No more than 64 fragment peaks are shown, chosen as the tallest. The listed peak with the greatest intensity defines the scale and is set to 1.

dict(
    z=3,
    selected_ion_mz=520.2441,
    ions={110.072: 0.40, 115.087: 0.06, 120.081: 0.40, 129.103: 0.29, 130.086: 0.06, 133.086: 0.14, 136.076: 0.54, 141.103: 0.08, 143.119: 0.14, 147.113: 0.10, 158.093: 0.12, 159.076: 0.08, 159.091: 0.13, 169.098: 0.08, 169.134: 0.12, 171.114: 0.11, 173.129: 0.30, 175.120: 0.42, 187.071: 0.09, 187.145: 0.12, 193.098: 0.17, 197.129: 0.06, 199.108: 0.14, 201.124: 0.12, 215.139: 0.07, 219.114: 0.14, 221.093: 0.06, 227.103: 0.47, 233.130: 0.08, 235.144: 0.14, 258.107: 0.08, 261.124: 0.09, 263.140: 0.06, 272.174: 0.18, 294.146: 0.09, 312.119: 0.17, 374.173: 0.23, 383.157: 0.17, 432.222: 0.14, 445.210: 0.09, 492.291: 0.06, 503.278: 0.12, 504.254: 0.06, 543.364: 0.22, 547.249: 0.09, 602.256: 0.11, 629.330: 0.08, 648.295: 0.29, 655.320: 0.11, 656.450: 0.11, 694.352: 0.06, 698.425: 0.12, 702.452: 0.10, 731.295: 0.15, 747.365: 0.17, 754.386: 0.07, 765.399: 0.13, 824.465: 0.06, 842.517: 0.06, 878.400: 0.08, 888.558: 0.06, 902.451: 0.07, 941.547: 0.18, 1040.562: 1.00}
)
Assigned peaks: 136.076: imm. Y, 175.120: y1, 648.295: y5, 193.098: a2, 747.365: y6, 432.222: y3, 158.093: y1-NH3, 547.249: y4, 878.400: y7, 221.093: b2
Best match: GYLSPYMVTDQER
Assignment confidence: high, 99%
Monoisotopic mass: 1557.7133 Da | Precursor mass error: -1.8 ppm | Matched intensity: 20% | Cleavages seen: 7 of 12 | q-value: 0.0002 | Protein: Chaperonin GroEL (groL2, A0ABY3Z609) | Residues: 196-208 | Species: Streptomyces rimosus | Neutral mass: 1557.710 Da

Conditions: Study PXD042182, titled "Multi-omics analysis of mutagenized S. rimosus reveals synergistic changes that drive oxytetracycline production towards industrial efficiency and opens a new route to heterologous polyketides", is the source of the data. Sample origin: Streptomyces rimosus subsp. rimosus. Sample conditions: material: cells. Protein cleavage by trypsin. Note that the instrument was Q Exactive HF. Note that fragments of known charge are reported as if singly charged.